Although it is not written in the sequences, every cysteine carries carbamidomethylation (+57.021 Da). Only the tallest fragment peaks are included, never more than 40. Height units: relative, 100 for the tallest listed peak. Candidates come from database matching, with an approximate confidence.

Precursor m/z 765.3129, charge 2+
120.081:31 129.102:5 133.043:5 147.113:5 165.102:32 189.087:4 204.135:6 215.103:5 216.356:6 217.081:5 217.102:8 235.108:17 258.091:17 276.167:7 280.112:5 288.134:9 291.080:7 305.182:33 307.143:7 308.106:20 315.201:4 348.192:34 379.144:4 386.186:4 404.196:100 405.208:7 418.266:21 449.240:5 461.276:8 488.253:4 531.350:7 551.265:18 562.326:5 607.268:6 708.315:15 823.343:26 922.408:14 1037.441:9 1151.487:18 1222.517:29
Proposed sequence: FCANDVDTSDETR
Certainty: near certain, 99%
Could also be: none found
Modifications: only the fixed ones | Monoisotopic mass: 1528.6100 Da | Precursor mass error: +0.8 ppm | Bonds covered: 9 of 12 | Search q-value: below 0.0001 | Residues whose order the peaks leave open: F1-C2, S9-D10, T12-R13
What each peak is:
120.081 31 immonium F
129.102 5 unknown
133.043 5 immonium C(cam)
147.113 5 unknown
165.102 32 unknown
189.087 4 unknown
204.135 6 unknown
215.103 5 unknown
216.356 6 unknown
217.081 5 unknown
217.102 8 unknown
235.108 17 unknown
258.091 17 unknown
276.167 7 y2
280.112 5 a2
288.134 9 unknown
291.080 7 unknown
305.182 33 unknown
307.143 7 unknown
308.106 20 b2
315.201 4 unknown
348.192 34 unknown
379.144 4 b3
386.186 4 unknown
404.196 100 unknown
405.208 7 y3
418.266 21 unknown
449.240 5 unknown
461.276 8 unknown
488.253 4 unknown
531.350 7 unknown
551.265 18 unknown
562.326 5 unknown
607.268 6 y5
708.315 15 y6
823.343 26 y7
922.408 14 y8
1037.441 9 y9
1151.487 18 y10
1222.517 29 y11

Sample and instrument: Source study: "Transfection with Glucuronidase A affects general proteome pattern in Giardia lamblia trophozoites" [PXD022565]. Taxonomy: Giardia duodenalis assemblage B. Sample conditions: strain: WBC6; material: trophozoites; genotype: wild type (untransfected); medium: modified TYI-S-33. The peptides result from digestion with trypsin. Fragmentation was carried out by HCD, with Q Exactive HF as the instrument.